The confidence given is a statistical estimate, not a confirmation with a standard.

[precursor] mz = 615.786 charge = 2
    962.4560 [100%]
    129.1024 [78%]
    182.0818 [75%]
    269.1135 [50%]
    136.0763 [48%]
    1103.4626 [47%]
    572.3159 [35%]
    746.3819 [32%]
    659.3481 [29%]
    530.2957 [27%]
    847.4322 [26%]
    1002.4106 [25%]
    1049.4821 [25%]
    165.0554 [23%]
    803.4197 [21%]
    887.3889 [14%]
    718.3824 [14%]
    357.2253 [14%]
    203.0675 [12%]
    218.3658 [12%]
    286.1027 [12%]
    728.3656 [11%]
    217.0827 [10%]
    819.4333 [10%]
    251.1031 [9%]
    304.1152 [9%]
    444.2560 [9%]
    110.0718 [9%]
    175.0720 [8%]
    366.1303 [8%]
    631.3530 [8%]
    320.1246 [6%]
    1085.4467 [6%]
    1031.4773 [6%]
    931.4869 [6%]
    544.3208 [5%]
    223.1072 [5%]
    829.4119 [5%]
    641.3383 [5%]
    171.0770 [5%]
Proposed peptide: RSISQSSTDSY
ID confidence: 0.99
Modifications: none; Formula: C49H79N15O22; Calculated mass: 1229.5524 Da; Intensity explained: 67%; Cleavages seen: 8 of 10; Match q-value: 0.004; Measured neutral mass: 1229.557 Da; Residues the ladder does not order: R1-I3
Peaks accounted for: b9 = 962.46, y1 = 182.08, y2 = 269.11, Imm-Y = 136.08, b5 = 572.32, b7 = 746.38, b6 = 659.35, b8 = 847.43, b10 = 1049.48, a7 = 718.38, b3 = 357.23, DS internal = 203.07, STD-H2O internal = 286.10, b7-H2O = 728.37, TD internal = 217.08, a8 = 819.43, y2-H2O = 251.10, STD internal = 304.12, b4 = 444.26, SS internal = 175.07, y3-H2O = 366.13, a6 = 631.35, b10-H2O = 1031.48, a5 = 544.32, b8-H2O = 829.41, b6-H2O = 641.34

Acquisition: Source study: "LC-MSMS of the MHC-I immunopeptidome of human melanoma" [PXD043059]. In terms of species, the sample is from Homo sapiens. The sample: extract: MHC class I immunoprecipitated peptides. No protease was used to prepare these peptides. Instrument used: orbitrap.